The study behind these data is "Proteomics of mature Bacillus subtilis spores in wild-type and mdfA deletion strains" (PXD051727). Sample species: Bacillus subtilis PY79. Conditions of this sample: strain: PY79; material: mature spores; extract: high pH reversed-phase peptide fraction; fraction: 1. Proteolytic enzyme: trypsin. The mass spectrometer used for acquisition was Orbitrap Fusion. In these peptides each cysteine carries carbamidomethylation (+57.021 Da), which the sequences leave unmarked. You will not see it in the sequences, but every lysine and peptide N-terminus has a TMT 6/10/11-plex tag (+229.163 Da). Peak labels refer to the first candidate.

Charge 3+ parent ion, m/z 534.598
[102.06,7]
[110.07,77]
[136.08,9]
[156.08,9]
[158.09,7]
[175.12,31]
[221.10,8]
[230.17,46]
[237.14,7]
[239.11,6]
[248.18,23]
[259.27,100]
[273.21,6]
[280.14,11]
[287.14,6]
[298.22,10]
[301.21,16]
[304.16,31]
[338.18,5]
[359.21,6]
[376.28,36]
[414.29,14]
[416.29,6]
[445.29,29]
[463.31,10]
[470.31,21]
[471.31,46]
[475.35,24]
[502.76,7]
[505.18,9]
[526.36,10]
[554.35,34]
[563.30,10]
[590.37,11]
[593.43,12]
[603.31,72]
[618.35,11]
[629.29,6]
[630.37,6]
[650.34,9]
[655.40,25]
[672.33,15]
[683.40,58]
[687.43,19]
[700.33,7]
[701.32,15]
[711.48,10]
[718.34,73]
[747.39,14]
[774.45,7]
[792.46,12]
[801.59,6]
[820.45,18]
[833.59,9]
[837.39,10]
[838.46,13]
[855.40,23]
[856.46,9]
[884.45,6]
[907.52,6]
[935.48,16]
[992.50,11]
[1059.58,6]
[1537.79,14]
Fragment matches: [(102.06, "imm E"), (110.07, "imm H"), (158.09, "y1-NH3"), (175.12, "y1"), (230.17, "tag ion"), (273.21, "a1"), (287.14, "y2-NH3"), (301.21, "b1"), (304.16, "y2"), (414.29, "b2"), (471.31, "b3"), (554.35, "b4-CH4SO"), (603.31, "y5"), (618.35, "b4"), (683.40, "b5-CH4SO"), (700.33, "y6-H2O"), (701.32, "y6-NH3"), (718.34, "y6"), (747.39, "b5"), (820.45, "b6-CH4SO"), (837.39, "y7-H2O"), (855.40, "y7"), (856.46, "a6"), (884.45, "b6"), (935.48, "b7-CH4SO"), (992.50, "b8-CH4SO")]
Hits:
* ALGM(ox)EHDGIEER (confidence 99%)
Mods: oxidation on M4; Formula: C63[13C]4H109N18[15N]O24S; Monoisotopic mass: 1600.7718 Da; Explained intensity: 55%; Cleavages seen: 9 of 11; Protein: Alpha-galactosidase (melA, O34645); Protein positions: 182-193; Organism: Bacillus subtilis